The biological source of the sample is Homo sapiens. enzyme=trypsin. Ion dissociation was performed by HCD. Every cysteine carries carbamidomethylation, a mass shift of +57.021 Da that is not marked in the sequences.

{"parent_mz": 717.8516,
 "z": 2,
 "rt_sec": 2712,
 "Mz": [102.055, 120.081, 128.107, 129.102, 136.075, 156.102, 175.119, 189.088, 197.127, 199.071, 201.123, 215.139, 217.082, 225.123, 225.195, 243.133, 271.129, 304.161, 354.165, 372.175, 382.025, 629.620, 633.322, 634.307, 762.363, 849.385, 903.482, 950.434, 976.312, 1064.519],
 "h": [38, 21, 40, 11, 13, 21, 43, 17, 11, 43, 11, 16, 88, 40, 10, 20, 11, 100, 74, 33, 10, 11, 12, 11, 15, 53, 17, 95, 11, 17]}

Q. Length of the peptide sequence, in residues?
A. 12 amino acid residues.

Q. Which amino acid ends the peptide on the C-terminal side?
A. R (arginine).

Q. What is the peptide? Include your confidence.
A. [Acetyl]-ISELTSELTDER [firm]

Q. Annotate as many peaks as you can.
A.
- immonium E, 102.055
- a1, 128.107
- b1, 156.102
- y1, 175.119
- int(TS), 189.088
- int(SE-H2O), 199.071
- a2, 215.139
- int(SE), 217.082
- b2-H2O, 225.123
- b2, 243.133
- y2, 304.161
- b3-H2O, 354.165
- b3, 372.175
- y5, 633.322
- y6, 762.363
- y7, 849.385
- y8, 950.434

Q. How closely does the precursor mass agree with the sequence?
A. Using the theoretical m/z of 717.8516, one obtains an error of +0.1 ppm.